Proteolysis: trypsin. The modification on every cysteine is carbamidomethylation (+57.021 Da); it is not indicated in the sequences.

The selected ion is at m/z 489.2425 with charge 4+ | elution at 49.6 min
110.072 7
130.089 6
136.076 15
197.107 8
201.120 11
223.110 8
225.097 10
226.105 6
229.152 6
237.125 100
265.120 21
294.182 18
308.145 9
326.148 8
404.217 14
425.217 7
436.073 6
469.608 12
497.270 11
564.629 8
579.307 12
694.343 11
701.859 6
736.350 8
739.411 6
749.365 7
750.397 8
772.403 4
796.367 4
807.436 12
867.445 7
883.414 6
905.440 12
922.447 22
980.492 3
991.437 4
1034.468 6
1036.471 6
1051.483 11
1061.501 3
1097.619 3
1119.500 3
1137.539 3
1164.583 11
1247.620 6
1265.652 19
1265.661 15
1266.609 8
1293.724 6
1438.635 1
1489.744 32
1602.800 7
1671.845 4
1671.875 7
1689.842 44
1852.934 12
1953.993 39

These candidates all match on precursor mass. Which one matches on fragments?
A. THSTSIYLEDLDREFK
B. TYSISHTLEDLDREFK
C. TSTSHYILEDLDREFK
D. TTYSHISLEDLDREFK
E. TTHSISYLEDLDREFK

Option B, TYSISHTLEDLDREFK. Counting the matched b and y ions gives 8 for A, 13 for B, 7 for C, 7 for D and 7 for E.

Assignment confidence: firm
Peak identities: 237.125 = a2, 1689.842 = y14, 1489.744 = y12, 922.447 = y7, 265.120 = b2, 1265.652 = y10, 294.182 = y2, 136.076 = immonium Y, 404.217 = y6 2+, 807.436 = y6, 905.440 = y7-NH3, 1852.934 = y15, 1164.583 = y9, 694.343 = y5, 225.097 = int SH, 736.350 = y12-H2O 2+, 326.148 = int SHT, 110.072 = immonium H, 425.217 = int SISH, 1602.800 = y13, 701.859 = y11 2+, 1034.468 = y8-NH3, 1247.620 = y10-H2O, 1671.845 = y14-H2O